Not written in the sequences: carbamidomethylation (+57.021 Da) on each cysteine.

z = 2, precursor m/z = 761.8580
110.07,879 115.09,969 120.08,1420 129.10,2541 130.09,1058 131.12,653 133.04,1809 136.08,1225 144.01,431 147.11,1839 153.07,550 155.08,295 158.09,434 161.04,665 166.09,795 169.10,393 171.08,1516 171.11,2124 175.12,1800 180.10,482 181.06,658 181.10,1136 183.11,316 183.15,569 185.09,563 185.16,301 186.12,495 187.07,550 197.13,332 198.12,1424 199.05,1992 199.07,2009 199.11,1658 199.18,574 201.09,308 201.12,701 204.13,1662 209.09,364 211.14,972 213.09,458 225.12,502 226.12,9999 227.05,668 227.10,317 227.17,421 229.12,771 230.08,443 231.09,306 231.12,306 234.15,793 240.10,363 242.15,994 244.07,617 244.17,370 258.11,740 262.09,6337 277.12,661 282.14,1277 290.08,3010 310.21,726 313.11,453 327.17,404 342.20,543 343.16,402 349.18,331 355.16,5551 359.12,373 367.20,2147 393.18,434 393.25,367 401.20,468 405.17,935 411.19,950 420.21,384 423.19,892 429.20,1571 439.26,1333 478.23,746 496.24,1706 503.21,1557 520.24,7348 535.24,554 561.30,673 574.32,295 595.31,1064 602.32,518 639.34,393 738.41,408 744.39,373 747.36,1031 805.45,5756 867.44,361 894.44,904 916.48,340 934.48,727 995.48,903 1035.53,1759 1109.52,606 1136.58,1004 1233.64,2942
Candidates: {"CEPTTEPLVEYGK": "secure, 99%"}
Formula: C66H103N15O24S; Calculated mass: 1521.7021 Da; Mass error: -0.4 ppm; Matched intensity: 37%; Bonds covered: 10 of 12; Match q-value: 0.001; Observed mass: 1521.701 Da
Peak annotations: 129.10 y(1)-H2O, 130.09 y(1)-NH3, 133.04 a(1), 136.08 immonium Y, 147.11 y(1), 186.12 y(2)-H2O, 204.13 y(2), 262.09 a(2), 290.08 b(2), 310.21 internal PLV, 342.20 internal LVE, 367.20 y(3), 429.20 internal EPTT, 439.26 internal EPLV, 478.23 y(4)-H2O, 496.24 y(4), 595.31 y(5), 602.32 internal PLVEY, 639.34 internal PTTEPL, 805.45 y(7), 916.48 y(8)-H2O, 934.48 y(8), 1035.53 y(9), 1136.58 y(10), 1233.64 y(11)

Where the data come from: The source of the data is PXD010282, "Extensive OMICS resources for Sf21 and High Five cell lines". Species in the dataset: Spodoptera frugiperda and Trichoplusia ni. Conditions of this sample: strain: Sf21; material: cells; extract: tryptic peptides, high pH reversed-phase prefractionated; method: MaxQuant Andromeda peak list, HCD FTMS. Enzyme used for proteolysis: trypsin. The peak lists were processed by MaxQuant, which moves fragments of known charge to their 1+ m/z.